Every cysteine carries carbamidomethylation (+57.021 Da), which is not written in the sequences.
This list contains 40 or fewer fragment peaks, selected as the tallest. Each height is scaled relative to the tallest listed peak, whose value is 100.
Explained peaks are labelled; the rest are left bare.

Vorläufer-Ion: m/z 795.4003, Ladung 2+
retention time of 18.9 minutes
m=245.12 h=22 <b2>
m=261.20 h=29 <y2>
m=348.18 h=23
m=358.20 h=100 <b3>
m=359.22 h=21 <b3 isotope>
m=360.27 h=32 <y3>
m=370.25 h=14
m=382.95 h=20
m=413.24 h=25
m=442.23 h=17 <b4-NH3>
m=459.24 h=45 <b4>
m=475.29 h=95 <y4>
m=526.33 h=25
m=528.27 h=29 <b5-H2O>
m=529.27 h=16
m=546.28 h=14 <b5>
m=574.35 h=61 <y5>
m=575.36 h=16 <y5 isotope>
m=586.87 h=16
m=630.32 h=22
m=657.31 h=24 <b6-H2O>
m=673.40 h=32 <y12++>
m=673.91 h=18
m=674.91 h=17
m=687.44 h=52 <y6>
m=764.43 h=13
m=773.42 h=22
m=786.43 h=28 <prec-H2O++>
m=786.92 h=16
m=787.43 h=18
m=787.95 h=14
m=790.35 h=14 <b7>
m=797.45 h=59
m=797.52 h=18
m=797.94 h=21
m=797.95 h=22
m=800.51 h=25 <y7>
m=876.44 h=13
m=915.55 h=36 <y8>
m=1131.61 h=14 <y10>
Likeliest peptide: DELTSEDLLVDVNK
Conf.: 99%
Theoretical neutral mass: 1588.7832 Da
Error: +1.8 ppm
Explained intensity: 63%
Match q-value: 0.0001
Neutral mass: 1588.786 Da
Order not shown by the fragments: D1-E2, N13-K14

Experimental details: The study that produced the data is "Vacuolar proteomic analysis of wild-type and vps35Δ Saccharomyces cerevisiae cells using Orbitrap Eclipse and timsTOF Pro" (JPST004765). Sample source (organism): Saccharomyces cerevisiae. Sample details: strain: BY4741; material: isolated vacuoles; genotype: vps35 deletion; time: stationary phase. The protease here was trypsin. Low-resolution MS/MS; allow 0.5 m/z on fragment masses.